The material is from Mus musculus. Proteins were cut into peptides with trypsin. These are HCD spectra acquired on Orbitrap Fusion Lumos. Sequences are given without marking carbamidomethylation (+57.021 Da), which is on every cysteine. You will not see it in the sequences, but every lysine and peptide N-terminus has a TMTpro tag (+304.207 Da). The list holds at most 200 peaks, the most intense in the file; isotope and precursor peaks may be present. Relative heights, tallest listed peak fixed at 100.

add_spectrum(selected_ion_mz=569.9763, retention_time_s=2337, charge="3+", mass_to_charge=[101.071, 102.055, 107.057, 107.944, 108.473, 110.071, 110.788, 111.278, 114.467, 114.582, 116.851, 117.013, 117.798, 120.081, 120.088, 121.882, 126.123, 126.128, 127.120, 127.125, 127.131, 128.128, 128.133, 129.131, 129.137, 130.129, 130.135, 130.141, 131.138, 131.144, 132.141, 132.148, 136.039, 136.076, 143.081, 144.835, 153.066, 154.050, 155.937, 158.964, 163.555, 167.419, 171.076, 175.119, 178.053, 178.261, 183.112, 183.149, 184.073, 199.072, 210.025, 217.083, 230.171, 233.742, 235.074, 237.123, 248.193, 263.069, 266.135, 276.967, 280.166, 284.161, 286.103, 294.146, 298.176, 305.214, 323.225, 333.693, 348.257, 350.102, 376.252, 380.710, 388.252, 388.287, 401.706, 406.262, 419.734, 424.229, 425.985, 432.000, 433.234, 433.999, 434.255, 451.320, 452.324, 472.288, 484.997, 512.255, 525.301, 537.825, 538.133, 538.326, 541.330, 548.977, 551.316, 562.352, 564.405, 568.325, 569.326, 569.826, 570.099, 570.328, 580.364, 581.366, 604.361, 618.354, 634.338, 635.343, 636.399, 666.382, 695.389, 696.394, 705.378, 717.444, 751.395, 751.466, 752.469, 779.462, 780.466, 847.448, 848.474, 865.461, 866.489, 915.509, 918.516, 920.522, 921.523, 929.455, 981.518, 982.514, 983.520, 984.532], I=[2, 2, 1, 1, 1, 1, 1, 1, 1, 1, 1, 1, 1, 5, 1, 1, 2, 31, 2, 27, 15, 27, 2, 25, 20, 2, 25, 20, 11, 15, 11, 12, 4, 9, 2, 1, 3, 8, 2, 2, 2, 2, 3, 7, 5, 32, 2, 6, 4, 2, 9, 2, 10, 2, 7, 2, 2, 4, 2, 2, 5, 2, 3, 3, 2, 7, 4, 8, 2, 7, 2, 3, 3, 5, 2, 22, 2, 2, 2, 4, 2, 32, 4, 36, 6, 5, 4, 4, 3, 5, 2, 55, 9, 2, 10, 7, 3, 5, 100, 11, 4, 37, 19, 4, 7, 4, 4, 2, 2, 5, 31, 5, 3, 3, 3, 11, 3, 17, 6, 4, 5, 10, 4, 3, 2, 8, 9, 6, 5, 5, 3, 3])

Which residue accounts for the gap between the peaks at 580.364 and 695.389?
A residue mass of 115.027, that of aspartate (D), matches the observed gap of 115.025.

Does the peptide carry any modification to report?
Yes, as follows: oxidation on M6.

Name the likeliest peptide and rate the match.
TYPISM[+15.9949]DEK
Est. probability: 99%

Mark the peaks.
mz,ion
451.32,y(1)
695.39,y(3)
126.13,reporter
128.13,reporter
127.13,reporter
130.14,reporter
129.13,reporter
406.26,b(1)
130.14,reporter
129.14,reporter
580.36,y(2)
779.46,b(4)
131.14,reporter
127.13,reporter
132.15,reporter
751.47,a(4)
132.14,reporter
131.14,reporter
551.32,b(2)-H2O
865.46,y(5)-CH4SO
136.08,immonium Y
541.33,a(2)
305.21,tag ion
562.35,y(2)-H2O
350.10,internal SM[+15.9949]D
780.47,b(4) isotope
929.46,y(5)
452.32,y(1) isotope
280.17,internal PIS-H2O
666.38,b(3)
696.39,y(3) isotope
866.49,b(5)
581.37,y(2) isotope
752.47,a(4) isotope
298.18,internal PIS
130.13,reporter
126.12,reporter
128.13,reporter
102.06,immonium E
127.12,reporter

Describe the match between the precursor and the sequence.
Since the calculated m/z is 569.9755, the error works out to +1.4 ppm.

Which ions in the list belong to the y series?
y1, y2, y3 and y5.